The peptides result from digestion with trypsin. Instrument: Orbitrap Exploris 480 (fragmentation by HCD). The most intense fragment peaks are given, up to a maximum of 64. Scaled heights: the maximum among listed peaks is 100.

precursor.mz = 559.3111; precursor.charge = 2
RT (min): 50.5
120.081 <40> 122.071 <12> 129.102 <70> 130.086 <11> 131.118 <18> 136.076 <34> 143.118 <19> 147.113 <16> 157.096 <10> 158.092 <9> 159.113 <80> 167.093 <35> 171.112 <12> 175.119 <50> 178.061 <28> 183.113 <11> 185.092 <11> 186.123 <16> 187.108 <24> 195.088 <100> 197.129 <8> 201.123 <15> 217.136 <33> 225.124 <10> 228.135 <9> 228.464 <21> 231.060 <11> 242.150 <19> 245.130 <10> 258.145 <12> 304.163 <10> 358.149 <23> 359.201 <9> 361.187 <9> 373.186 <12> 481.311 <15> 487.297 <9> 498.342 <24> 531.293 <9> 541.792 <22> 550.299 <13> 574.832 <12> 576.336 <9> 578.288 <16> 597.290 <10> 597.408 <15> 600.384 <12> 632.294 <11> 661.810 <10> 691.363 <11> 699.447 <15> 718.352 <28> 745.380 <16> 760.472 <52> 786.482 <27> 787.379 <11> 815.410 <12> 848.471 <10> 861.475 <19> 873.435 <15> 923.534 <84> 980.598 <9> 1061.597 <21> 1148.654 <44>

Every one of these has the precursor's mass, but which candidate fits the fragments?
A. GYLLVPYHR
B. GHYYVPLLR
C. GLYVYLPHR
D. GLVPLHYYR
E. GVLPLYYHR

GHYYVPLLR, candidate B.

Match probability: 0.99
Interpreted peaks:
136.08: imm Y
158.09: y1-NH3+
167.09: a2+
175.12: y1+
195.09: b2+
358.15: b3+
481.31: y4-NH3+
498.34: y4+
597.41: y5+
760.47: y6+
923.53: y7+
Likely co-fragmented peptide: LDDTPSGAGKFPAGHSVIQLAR (4+, m/z 560.05): y4+ 487.30, y5+ 600.38, y6+ 699.45, y7+ 786.48, y11+ 1148.65